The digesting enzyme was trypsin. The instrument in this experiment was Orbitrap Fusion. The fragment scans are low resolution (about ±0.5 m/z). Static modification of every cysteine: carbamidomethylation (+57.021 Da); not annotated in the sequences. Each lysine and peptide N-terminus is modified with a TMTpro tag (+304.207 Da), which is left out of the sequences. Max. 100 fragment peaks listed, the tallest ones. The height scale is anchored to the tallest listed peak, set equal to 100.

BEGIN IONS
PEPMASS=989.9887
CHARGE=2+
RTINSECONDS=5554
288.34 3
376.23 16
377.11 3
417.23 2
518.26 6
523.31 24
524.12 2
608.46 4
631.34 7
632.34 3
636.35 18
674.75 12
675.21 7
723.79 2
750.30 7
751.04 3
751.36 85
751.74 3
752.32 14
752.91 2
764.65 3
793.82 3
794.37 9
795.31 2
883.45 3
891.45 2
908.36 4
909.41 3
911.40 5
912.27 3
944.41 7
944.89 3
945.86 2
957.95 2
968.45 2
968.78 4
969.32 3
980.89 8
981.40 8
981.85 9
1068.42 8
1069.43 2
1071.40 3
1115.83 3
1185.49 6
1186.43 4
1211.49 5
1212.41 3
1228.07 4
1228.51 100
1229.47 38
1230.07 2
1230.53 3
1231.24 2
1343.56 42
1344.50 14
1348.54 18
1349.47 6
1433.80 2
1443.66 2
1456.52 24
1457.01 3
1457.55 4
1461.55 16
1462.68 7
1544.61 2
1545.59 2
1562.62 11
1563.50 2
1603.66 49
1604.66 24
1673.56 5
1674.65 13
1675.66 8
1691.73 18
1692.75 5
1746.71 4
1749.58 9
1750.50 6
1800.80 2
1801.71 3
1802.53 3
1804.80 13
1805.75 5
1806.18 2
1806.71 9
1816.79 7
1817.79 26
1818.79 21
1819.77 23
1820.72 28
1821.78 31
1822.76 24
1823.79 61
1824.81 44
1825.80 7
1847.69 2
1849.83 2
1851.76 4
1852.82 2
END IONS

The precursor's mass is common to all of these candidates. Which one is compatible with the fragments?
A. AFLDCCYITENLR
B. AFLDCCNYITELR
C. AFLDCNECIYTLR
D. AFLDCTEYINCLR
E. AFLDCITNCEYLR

Choose B, AFLDCCNYITELR. In terms of matched b and y ions, the counts are 16 for A, 23 for B, 13 for C, 14 for D and 13 for E.

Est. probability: 99%
Fragment ions: 376.23 (b1); 377.11 (b1 M+1); 417.23 (y3); 518.26 (y4); 523.31 (b2); 524.12 (b2 M+1); 608.46 (a3); 631.34 (y5); 632.34 (y5 M+1); 636.35 (b3); 751.36 (b4); 794.37 (y6); 795.31 (y6 M+1); 883.45 (a5); 891.45 (y7-NH3); 908.36 (y7); 909.41 (y7 M+1); 911.40 (b5); 912.27 (b5 M+1); 980.89 (precursor-H2O 2+); 981.85 (precursor-NH3 2+); 1068.42 (y8); 1069.43 (y8 M+1); 1071.40 (b6); 1185.49 (b7); 1186.43 (b7 M+1); 1211.49 (y9-NH3); 1212.41 (y9-NH3 M+1); 1228.51 (y9); 1229.47 (y9 M+1); 1343.56 (y10); 1344.50 (y10 M+1); 1348.54 (b8); 1349.47 (b8 M+1); 1443.66 (b9-H2O); 1456.52 (y11); 1461.55 (b9); 1462.68 (b9 M+1); 1544.61 (b10-H2O); 1562.62 (b10); 1563.50 (b10 M+1); 1603.66 (y12); 1604.66 (y12 M+1); 1674.65 (b11-NH3); 1675.66 (b11-NH3 M+1); 1691.73 (b11); 1692.75 (b11 M+1); 1804.80 (b12); 1805.75 (b12 M+1)